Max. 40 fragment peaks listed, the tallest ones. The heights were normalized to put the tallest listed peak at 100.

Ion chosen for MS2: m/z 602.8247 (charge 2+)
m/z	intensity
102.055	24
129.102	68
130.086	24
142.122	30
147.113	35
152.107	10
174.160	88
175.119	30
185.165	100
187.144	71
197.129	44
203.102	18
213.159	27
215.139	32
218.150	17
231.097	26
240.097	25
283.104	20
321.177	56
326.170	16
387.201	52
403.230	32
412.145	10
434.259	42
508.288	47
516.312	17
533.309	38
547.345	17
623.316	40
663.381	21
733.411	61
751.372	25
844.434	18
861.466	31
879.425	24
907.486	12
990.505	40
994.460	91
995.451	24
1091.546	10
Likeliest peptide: LTEQGEIISSK
Probability: 99%
Modifications: none
Elemental formula: C51H89N13O20
Calculated mass: 1203.6347 Da
Error: +0.1 ppm
Bond coverage: 8 of 10
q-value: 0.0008
Ion assignments: imm. E 102.055, y(1)-H2O+ 129.102, y(1)-NH3+ 130.086, y(1)+ 147.113, a(2)+ 187.144, b(2)-H2O+ 197.129, b(2)+ 215.139, y(3)+ 321.177, b(3)-H2O+ 326.170, y(4)+ 434.259, y(5)+ 547.345, y(7)+ 733.411, y(8)-NH3+ 844.434, y(8)+ 861.466, y(9)+ 990.505, y(10)+ 1091.546

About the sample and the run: The digesting enzyme was trypsin. The instrument in this experiment was Q Exactive HF; ions were fragmented by HCD.